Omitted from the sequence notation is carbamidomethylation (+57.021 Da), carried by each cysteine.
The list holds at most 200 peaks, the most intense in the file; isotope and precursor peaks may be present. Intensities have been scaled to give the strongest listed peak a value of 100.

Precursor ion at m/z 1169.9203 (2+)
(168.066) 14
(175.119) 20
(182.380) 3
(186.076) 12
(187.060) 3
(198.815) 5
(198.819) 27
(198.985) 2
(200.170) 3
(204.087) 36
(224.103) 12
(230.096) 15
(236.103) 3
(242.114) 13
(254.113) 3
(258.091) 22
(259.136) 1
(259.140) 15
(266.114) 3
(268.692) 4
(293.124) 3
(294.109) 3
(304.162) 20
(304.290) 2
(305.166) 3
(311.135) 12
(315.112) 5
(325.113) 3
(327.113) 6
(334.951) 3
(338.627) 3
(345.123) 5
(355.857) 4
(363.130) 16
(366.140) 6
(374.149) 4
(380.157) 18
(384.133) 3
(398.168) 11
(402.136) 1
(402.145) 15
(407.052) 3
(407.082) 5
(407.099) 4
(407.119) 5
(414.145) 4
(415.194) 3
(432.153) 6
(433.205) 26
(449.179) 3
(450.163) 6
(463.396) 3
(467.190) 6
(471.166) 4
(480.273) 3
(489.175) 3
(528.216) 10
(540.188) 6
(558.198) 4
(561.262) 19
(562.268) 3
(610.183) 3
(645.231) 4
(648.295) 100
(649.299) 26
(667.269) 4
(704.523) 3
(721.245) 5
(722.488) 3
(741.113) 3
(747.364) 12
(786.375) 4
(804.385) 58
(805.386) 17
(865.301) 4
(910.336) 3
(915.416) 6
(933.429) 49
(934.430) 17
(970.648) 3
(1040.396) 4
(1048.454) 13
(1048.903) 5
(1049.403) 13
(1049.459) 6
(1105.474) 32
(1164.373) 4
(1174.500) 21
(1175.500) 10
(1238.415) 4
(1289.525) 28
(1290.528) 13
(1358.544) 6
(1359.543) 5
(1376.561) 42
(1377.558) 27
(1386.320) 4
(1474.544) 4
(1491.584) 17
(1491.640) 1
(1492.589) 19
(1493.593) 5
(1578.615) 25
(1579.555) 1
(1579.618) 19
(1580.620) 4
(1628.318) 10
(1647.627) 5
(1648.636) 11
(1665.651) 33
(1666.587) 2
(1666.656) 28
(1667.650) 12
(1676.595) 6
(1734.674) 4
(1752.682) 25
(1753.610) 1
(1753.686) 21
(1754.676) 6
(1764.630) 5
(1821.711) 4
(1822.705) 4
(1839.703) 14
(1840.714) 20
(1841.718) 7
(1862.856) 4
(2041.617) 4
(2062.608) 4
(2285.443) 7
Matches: {"SGPCSSSSDSDS[Phospho]GDEGVSQEER": "confident, 98%"}
Modifications: phosphorylation on S12 | Elemental formula: C83H132N27O48PS | Monoisotopic mass: 2337.8176 Da | Error: +3.6 ppm | Intensity explained: 70% | Backbone bonds with an ion: 15 of 21 | Protein match: Isoform 2 of NF-kappa-B inhibitor beta (NFKBIB, Q15653-2) | Residues: 308-329 | Neutral mass: 2337.826 Da | Order not shown by the fragments: S1-P3, S8-D9, S10-S12
Ion assignments:
- 175.119: y1
- 224.103: b3-H2O
- 230.096: int(PC-CO)
- 242.114: b3
- 258.091: int(PC)
- 304.162: y2
- 305.166: y2 isotope
- 315.112: int(GPC)
- 327.113: int(PCS-H2O)
- 345.123: int(PCS)
- 374.149: a4
- 384.133: b4-H2O
- 402.145: b4
- 415.194: y3-H2O
- 432.153: int(PCSS)
- 433.205: y3
- 471.166: b5-H2O
- 489.175: b5
- 558.198: b6-H2O
- 561.262: y4
- 562.268: y4 isotope
- 645.231: b7-H2O
- 648.295: y5
- 649.299: y5 isotope
- 747.364: y6
- 786.375: y7-H2O
- 804.385: y7
- 805.386: y7 isotope
- 865.301: b9
- 915.416: y8-H2O
- 933.429: y8
- 934.430: y8 isotope
- 1048.454: y9
- 1048.903: y20-H3PO4 2+
- 1049.459: y9 isotope
- 1105.474: y10
- 1174.500: y11-H3PO4
- 1175.500: y11-H3PO4 isotope
- 1289.525: y12-H3PO4
- 1290.528: y12-H3PO4 isotope
- 1376.561: y13-H3PO4
- 1377.558: y13-H3PO4 isotope
- 1474.544: y13
- 1491.584: y14-H3PO4
- 1492.589: y14-H3PO4 isotope
- 1493.593: y14-H3PO4 2nd isotope
- 1578.615: y15-H3PO4
- 1579.618: y15-H3PO4 isotope
- 1580.620: y15-H3PO4 2nd isotope
- 1665.651: y16-H3PO4
- 1666.656: y16-H3PO4 isotope
- 1667.650: y16-H3PO4 2nd isotope
- 1676.595: y15
- 1752.682: y17-H3PO4
- 1753.686: y17-H3PO4 isotope
- 1754.676: y17-H3PO4 2nd isotope
- 1839.703: y18-H3PO4
- 1840.714: y18-H3PO4 isotope
- 1841.718: y18-H3PO4 2nd isotope

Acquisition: This one is from Homo sapiens. Recorded for this sample: strain: U2OS expressing HA-RelA; material: HA-RelA immunoprecipitate from cell lysate; genotype: stable HA-RelA expression; extract: TiO2 phosphopeptide enrichment; medium: DMEM with 10% fetal bovine serum. The proteins had been digested by trypsin. The fragmentation method was CID, and the measurements were made on Q Exactive HF.